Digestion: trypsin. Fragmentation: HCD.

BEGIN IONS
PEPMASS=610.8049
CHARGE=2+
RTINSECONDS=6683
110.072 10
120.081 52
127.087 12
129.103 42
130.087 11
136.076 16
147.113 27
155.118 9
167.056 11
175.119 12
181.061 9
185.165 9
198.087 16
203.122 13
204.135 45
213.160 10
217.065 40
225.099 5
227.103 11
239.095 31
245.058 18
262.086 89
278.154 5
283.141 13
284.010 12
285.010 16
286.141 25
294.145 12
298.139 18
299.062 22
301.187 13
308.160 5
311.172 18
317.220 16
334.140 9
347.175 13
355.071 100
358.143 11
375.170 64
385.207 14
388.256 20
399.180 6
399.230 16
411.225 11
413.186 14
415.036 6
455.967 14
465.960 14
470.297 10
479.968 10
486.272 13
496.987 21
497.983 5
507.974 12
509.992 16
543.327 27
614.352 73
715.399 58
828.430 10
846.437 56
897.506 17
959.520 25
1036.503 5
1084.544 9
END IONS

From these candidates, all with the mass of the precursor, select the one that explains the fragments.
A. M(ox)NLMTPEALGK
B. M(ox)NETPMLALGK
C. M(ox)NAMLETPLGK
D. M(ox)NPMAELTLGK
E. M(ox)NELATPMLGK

A fits best.

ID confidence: 0.99
Assigned peaks: 129.103 = y1-H2O; 130.087 = y1-NH3; 147.113 = y1; 198.087 = b2-CH4SO; 204.135 = y2; 245.058 = b2-NH3; 262.086 = b2; 298.139 = int PEA; 311.172 = b3-CH4SO; 317.220 = y3; 347.175 = a3; 358.143 = b3-NH3; 375.170 = b3; 388.256 = y4; 411.225 = int PEAL; 614.352 = y6; 715.399 = y7; 828.430 = y8-H2O; 846.437 = y8; 959.520 = y9